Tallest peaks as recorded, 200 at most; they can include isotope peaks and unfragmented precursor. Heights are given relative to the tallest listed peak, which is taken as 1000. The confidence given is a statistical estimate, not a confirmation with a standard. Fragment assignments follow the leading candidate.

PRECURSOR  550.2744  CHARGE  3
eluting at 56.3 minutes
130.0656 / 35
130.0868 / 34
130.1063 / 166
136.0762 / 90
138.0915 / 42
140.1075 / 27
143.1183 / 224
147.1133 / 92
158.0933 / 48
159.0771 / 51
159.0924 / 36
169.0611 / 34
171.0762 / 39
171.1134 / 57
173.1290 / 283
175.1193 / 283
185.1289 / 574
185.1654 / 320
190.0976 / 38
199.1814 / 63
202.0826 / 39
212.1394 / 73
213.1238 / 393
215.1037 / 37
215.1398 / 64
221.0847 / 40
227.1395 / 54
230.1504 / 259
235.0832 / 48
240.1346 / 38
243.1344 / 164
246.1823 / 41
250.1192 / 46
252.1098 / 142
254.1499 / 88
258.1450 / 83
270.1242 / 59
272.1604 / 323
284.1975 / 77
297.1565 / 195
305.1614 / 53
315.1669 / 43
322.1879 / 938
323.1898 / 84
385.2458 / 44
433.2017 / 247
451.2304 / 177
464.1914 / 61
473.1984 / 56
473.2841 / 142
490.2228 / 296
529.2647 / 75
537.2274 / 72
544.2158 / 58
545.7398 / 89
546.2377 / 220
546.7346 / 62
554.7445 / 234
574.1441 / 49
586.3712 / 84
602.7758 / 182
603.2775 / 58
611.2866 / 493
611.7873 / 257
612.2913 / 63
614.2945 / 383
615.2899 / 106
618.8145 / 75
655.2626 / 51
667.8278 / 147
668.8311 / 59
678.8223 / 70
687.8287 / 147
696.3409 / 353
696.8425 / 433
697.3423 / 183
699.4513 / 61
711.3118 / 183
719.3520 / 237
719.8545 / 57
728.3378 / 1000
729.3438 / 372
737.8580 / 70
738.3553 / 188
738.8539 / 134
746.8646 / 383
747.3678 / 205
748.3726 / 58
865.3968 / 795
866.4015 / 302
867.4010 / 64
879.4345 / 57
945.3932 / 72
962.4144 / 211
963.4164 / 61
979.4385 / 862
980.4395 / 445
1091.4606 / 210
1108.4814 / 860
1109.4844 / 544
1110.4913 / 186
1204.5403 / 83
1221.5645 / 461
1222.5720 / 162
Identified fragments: Y immonium 136.0762; internal GL-CO 143.1183; y1-NH3+ 158.0933; internal TG 159.0771; internal GL 171.1134; y1+ 175.1193; internal LE-CO 215.1398; a2+ 230.1504; b2-H2O+ 240.1346; internal LE 243.1344; internal NH 252.1098; internal TGL-H2O 254.1499; b2+ 258.1450; internal TGL 272.1604; internal GLL 284.1975; b3-H2O+ 297.1565; y2-NH3+ 305.1614; b3+ 315.1669; y2+ 322.1879; y2+ 13C 323.1898; internal TGLL 385.2458; y6++ 433.2017; y3+ 451.2304; y7++ 490.2228; internal HNYE 544.2158; y8-H2O++ 545.7398; y8++ 554.7445; y9-NH3++ 602.7758; y9-NH3++ 13C 603.2775; y9++ 611.2866; y9++ 13C 611.7873; y9++ 13C2 612.2913; y4+ 614.2945; y10++ 667.8278; y11-NH3++ 687.8287; y11++ 696.3409; y11++ 13C 696.8425; y11++ 13C2 697.3423; y5-NH3+ 711.3118; y5+ 728.3378; y5+ 13C 729.3438; b12++ 737.8580; y12-NH3++ 738.3553; y12-NH3++ 13C 738.8539; y12++ 746.8646; y12++ 13C 747.3678; y6+ 865.3968; y6+ 13C 866.4015; y6+ 13C2 867.4010; y7-NH3+ 962.4144; y7-NH3+ 13C 963.4164; y7+ 979.4385; y7+ 13C 980.4395; y8-NH3+ 1091.4606; y8+ 1108.4814; y8+ 13C 1109.4844; y8+ 13C2 1110.4913; y9-NH3+ 1204.5403; y9+ 1221.5645; y9+ 13C 1222.5720
Candidates:
* [Carbamidomethyl]-VTGLLENHNYEFR - very likely
Calculated mass: 1647.8005 Da | Precursor mass error: +0.5 ppm | Intensity explained: 77% | Bonds covered: 12 of 12 | From protein: Titin (Ttn, A2ASS6) | Position in protein: 24587-24599 | Organism: Mus musculus | Measured neutral mass: 1647.801 Da | Order not fixed by the main ion series: none

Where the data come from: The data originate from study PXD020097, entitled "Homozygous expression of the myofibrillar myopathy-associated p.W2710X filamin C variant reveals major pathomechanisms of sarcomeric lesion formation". Origin (species): Mus musculus. Sample details: material: soleus muscle fiber sarcoplasm, laser-microdissected; extract: tryptic digest. For digestion, trypsin was used. Source instrument: Q Exactive.